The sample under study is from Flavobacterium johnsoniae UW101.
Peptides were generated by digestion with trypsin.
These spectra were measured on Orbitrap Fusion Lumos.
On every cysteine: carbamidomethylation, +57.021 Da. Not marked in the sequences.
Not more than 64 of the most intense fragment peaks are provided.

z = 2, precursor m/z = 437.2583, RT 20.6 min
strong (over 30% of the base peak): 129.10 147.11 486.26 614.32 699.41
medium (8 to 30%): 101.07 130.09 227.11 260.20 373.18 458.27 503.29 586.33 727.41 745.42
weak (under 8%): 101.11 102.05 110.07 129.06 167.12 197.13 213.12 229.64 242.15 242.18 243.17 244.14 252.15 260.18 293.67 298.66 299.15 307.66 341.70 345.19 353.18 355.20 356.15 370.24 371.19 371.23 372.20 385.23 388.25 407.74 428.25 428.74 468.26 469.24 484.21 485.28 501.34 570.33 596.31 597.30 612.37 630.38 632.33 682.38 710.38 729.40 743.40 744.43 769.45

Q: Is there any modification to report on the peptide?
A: Modifications to report: none.

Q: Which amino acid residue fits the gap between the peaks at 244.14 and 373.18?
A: Here the gap is 129.04, a match for glutamate (E) with its residue mass of 129.04.

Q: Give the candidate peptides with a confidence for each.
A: {"SRELQLK": "very high"}

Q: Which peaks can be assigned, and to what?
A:
b5: 614.32
a6: 699.41
y1: 147.11
y1-18: 129.10
b4: 486.26
y1-17: 130.09
b6: 727.41
a5: 586.33
y2: 260.20
b3: 373.18
imm. Q: 101.07
a4: 458.27
b2-17: 227.11
b3-17: 356.15
b2: 244.14
b5^2+: 307.66
y5: 630.38
precursor-17^2+: 428.74
b5-17: 597.30
b4-17: 469.24
y2-18: 242.18
y3-17: 371.23
a3: 345.19
b6-17: 710.38
y4: 501.34
LQ internal: 242.15
y3: 388.25
y3-18: 370.24
imm. K: 101.11
ELQ-18 internal: 353.18
y5-18: 612.37
b4-18: 468.26
b5-17^2+: 299.15
y6-17: 769.45
b5-18^2+: 298.66
y6-17^2+: 385.23
ELQ internal: 371.19
b5-18: 596.31
precursor-18^2+: 428.25
y2-17: 243.17
b6-18^2+: 355.20
imm. E: 102.05

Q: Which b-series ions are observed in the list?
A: b2, b3, b4, b5 and b6.

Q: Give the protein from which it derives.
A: Nucleoside triphosphate pyrophosphohydrolase (mazG, A5FGV7), residues 2 to 8.

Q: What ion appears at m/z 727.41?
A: The ion b6 gives the peak at m/z 727.41; it corresponds to the first 6 residues (SRELQL), charge 1+.